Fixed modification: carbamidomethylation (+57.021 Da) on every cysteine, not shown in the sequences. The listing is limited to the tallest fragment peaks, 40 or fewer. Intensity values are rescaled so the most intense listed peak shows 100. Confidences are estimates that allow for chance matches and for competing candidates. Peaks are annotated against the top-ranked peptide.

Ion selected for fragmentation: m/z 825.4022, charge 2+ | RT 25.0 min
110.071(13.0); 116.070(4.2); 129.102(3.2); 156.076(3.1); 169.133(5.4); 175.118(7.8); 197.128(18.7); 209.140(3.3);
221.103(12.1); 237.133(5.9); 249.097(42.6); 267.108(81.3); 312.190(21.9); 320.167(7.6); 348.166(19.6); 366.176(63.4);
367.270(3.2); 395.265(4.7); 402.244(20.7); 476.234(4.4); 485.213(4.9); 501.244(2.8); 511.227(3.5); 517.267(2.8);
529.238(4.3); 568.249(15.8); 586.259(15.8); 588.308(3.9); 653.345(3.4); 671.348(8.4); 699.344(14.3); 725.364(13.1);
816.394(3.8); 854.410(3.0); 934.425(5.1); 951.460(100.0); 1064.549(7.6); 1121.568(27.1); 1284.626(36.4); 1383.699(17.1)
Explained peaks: 951.460 [y8] | 267.108 [b2] | 366.176 [b3] | 249.097 [b2-H2O] | 1284.626 [y11] | 1121.568 [y10] | 402.244 [y3] | 348.166 [b3-H2O] | 1383.699 [y12] | 586.259 [b5] | 568.249 [b5-H2O] | 699.344 [b6] | 725.364 [y6] | 110.071 [imm H] | 671.348 [a6] | 175.118 [y1] | 1064.549 [y9] | 237.133 [int. HV] | 476.234 [y8 2+] | 529.238 [b4] | 588.308 [y5] | 816.394 [parent-H2O 2+] | 511.227 [b4-H2O] | 209.140 [int. HV-CO] | 854.410 [y7] | 501.244 [a4] | 517.267 [y4]
Top hit: EHVYGIPEHADNLR (99%)
Modifications: none
Calculated monoisotopic mass: 1648.7958 Da
Precursor error: -3.6 ppm
Matched intensity: 85%
Bond coverage: 11 of 13
Protein's organism: Homo sapiens
Precursor neutral mass: 1648.790 Da
Order taken from the database: E1-H2, N12-L13

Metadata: Source organism: Homo sapiens. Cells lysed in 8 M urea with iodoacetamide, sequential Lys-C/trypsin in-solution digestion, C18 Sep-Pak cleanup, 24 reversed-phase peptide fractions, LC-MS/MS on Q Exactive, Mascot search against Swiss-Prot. Conditions of this sample: run type: fraction series; strain: HCCLM3; material: cells; health: hepatocellular carcinoma; method: Q Exactive, data-dependent LC-MS/MS. Fragmentation type: HCD.